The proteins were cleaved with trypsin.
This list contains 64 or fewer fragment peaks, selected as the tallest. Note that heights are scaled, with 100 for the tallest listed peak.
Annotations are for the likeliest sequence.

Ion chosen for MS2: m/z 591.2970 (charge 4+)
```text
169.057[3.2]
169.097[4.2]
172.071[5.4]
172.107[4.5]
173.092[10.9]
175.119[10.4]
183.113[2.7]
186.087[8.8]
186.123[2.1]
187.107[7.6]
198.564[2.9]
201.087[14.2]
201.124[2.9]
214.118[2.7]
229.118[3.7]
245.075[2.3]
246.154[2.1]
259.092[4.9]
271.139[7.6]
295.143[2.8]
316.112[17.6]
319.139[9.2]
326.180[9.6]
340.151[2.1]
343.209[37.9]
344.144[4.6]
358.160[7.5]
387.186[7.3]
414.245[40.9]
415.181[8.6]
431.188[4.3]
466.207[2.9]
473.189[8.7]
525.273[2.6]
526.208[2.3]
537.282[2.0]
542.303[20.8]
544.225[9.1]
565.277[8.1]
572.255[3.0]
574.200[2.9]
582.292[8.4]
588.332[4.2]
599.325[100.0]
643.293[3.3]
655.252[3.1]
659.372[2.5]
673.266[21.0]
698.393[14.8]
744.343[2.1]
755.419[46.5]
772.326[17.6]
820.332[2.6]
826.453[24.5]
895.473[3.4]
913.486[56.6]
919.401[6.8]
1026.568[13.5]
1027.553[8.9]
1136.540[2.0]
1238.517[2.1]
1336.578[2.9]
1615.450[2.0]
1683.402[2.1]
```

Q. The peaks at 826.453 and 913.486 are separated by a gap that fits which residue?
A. For a gap of 87.033, the match is serine (S), with residue mass 87.032.

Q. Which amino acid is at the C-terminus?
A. R, arginine.

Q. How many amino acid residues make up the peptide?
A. The peptide has 23 residues.

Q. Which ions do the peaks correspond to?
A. 175.12 [y1 +R], 246.15 [y2 +A], 343.21 [y3 +P], 172.11 [y3²⁺], 414.25 [y4 +A], 542.30 [y5 +Q], 599.33 [y6 +G], 698.39 [y7 +V], 755.42 [y8 +G], 826.45 [y9 +A], 913.49 [y10 +S], 1026.57 [y11 +L], 201.09 [b2 +AE], 316.11 [b3 +D], 415.18 [b4 +V], 544.23 [b5 +E], 673.27 [b6 +E], 772.33 [b7 +V], 919.40 [b8 +F], 326.18 [y3-NH3], 525.27 [y5-NH3], 582.29 [y6-NH3], 895.47 [y10-H2O], 526.21 [b5-H2O], 655.25 [b6-H2O], 173.09 [a2], 387.19 [a4], 744.34 [a7], 169.10 [int(AP)], 172.07 [int(GN)], 183.11 [int(LS-H2O)], 186.09 [int(GQ)], 186.12 [int(NV-CO)], 201.12 [int(LS)], 214.12 [int(NV)], 229.12 [int(VE)], 245.08 [int(ED)], 259.09 [int(EE)], 271.14 [int(GNV)], 295.14 [int(FF)], 319.14 [int(FGN)], 340.15 [int(VEE-H2O)], 344.14 [int(EDV)], 358.16 [int(VEE)], 466.21 [int(FFGN)], 473.19 [int(EDVE)]

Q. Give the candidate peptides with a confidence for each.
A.
* AEDVEEVFFGNVLSAGVGQAPAR (almost certain)

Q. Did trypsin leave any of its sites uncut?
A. None were missed.

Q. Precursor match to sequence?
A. The calculated m/z is 591.2973, so the error is -0.5 ppm.

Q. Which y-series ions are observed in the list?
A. y1, y2, y3, y4, y5, y6, y7, y8, y9, y10 and y11.

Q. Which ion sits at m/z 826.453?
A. The peak at m/z 826.453 comes from y9, that is, the last 9 residues (AGVGQAPAR), charge 1+.